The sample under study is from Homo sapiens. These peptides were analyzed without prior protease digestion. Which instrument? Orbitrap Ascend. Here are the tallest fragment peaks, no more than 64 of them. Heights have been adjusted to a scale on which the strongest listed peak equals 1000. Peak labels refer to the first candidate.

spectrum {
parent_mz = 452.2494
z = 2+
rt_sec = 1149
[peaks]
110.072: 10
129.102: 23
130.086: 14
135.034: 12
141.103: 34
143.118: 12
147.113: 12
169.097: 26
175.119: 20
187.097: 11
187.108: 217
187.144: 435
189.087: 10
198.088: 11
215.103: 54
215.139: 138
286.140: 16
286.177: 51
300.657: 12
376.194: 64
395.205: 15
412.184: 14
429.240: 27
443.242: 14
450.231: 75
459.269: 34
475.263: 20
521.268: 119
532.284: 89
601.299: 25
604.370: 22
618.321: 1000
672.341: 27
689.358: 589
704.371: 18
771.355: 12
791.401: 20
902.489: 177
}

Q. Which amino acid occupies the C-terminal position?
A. Arginine (R).

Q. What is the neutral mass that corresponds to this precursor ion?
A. Result 902.484 Da; calc: (m/z − 1.00728) × 2.

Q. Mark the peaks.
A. y1 +R = 175.119, y4 +STS = 450.231, y5 +A = 521.268, y6 +P = 618.321, y7 +A = 689.358, b2 +TL = 215.139, b3 +A = 286.177, y6-NH3 = 601.299, y6-H2O(2+) = 300.657, a2 = 187.144, prec-H2O(2+) = 443.242, int. AP-CO = 141.103, int. AP = 169.097, int. ST = 189.087

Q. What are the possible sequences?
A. TLAPASTSR (confidence 99%)

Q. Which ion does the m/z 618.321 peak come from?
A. The m/z 618.321 peak is y6, meaning the last 6 residues (PASTSR), charge 1+.

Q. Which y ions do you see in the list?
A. y1, y4, y5, y6 and y7.

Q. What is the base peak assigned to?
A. The ion at m/z 618.321 is y6, corresponding to the last 6 residues (PASTSR), charge 1+.